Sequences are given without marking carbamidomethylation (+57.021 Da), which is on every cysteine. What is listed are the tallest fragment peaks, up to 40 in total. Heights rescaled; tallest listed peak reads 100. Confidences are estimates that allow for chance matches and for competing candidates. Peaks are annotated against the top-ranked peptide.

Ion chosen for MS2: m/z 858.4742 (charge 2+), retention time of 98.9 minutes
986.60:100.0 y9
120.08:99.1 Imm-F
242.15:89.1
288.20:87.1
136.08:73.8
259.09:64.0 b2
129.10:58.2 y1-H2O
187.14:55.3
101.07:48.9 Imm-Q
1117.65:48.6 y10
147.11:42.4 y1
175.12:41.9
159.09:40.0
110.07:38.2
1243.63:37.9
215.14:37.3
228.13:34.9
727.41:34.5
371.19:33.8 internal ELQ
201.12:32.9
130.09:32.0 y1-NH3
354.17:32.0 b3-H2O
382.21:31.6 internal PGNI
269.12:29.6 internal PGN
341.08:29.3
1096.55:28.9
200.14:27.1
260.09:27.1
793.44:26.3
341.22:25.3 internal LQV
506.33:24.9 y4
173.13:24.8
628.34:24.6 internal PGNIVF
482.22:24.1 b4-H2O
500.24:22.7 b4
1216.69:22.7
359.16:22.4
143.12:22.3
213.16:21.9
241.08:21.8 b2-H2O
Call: EELQVMPGNIVFVLK (0.90)
Monoisotopic mass: 1714.9328 Da
Precursor mass error: +0.6 ppm
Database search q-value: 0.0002
From protein: Neutrophil cytosol factor 2 (NCF2, P19878)
Species: Homo sapiens

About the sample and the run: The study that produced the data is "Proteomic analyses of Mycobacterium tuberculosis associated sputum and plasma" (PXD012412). Organisms in this study: Mycobacterium tuberculosis and Homo sapiens. Conditions of this sample: extract: FASP tryptic digest. Protease: trypsin. Spectra were acquired by HCD fragmentation; the instrument was Q Exactive.